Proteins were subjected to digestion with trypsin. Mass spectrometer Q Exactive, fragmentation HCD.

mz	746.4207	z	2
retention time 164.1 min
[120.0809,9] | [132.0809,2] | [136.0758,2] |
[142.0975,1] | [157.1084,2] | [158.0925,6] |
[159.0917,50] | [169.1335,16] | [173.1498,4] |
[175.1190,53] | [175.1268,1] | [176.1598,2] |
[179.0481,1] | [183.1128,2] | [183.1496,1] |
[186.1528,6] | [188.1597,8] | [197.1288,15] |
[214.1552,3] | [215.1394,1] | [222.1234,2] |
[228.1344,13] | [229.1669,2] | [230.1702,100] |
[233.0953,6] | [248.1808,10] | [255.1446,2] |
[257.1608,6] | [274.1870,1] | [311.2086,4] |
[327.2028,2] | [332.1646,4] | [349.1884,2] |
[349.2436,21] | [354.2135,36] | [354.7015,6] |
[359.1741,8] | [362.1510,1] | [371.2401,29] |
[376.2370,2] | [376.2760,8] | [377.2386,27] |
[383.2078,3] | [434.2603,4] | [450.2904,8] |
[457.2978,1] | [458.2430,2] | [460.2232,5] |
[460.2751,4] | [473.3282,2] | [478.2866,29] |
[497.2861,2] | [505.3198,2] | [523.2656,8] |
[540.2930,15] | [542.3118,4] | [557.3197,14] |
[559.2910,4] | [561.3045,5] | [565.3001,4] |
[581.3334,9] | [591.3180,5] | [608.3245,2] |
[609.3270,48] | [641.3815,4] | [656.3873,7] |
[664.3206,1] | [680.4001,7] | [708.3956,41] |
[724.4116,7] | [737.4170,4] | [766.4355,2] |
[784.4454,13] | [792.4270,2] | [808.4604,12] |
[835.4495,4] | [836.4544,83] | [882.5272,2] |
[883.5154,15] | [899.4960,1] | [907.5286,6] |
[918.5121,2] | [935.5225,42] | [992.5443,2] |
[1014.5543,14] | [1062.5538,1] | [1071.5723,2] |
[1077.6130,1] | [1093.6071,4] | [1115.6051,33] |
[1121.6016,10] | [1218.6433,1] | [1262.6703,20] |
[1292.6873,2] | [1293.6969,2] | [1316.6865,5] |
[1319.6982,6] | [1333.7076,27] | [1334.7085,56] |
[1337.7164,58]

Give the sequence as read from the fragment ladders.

Precursor m/z 746.4207, charge 2+, neutral mass 1490.827 Da.

Stepping through the y ions from the C-terminus, beginning from water plus a proton (19.018):
y1 175.1190: +156.1012 = R
y2 274.1870: +99.0680 = V
y3 371.2401: +97.0531 = P
y4 557.3197: +186.0796 = W
y5 656.3873: +99.0676 = V
y6 784.4454: +128.0581 = Q
y7 883.5154: +99.0700 = V
y8 1014.5543: +131.0389 = M
y9 1115.6051: +101.0508 = T
Final y -> MH+: 376.23 = F with the terminal +229.16

b series, read from the N-terminus, starting from a proton (1.007):
b1 377.2386: +376.2313 = F with the terminal +229.16
b2 478.2866: +101.0480 = T
b3 609.3270: +131.0404 = M
b4 708.3956: +99.0686 = V
b5 836.4544: +128.0588 = Q
b6 935.5225: +99.0681 = V
b7 1121.6016: +186.0791 = W
b8 1218.6433: +97.0417 = P
The whole peptide (MH+ - H2O) lies 255.18 above the last b ion, matching a mass that would fit R + V

For the matched peptide, [TMT6plex]-FTMVQVWPVR, the calculated mass is 1490.827 Da.

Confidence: 99%
Assignments: [(175.1190, "y1"), (274.1870, "y2"), (371.2401, "y3"), (557.3197, "y4"), (656.3873, "y5"), (784.4454, "y6"), (883.5154, "y7"), (1014.5543, "y8"), (1115.6051, "y9"), (377.2386, "b1"), (478.2866, "b2"), (609.3270, "b3"), (708.3956, "b4"), (836.4544, "b5"), (935.5225, "b6"), (1121.6016, "b7"), (1218.6433, "b8"), (157.1084, "y1-H2O"), (158.0925, "y1-NH3"), (257.1608, "y2-NH3"), (354.2135, "y3-NH3"), (540.2930, "y4-NH3"), (460.2751, "b2-H2O"), (591.3180, "b3-H2O"), (349.2436, "a1"), (450.2904, "a2"), (581.3334, "a3"), (680.4001, "a4"), (808.4604, "a5"), (907.5286, "a6"), (1093.6071, "a7"), (737.4170, "precursor-H2O^2+"), (169.1335, "PV-CO internal"), (197.1288, "PV internal"), (228.1344, "VQ internal"), (233.0953, "TM internal"), (327.2028, "VQV internal"), (332.1646, "TMV internal"), (359.1741, "MVQ internal"), (383.2078, "VWP internal"), (458.2430, "MVQV internal"), (460.2232, "TMVQ internal"), (120.0809, "imm(F)"), (159.0917, "imm(W)"), (230.1702, "tag ion")]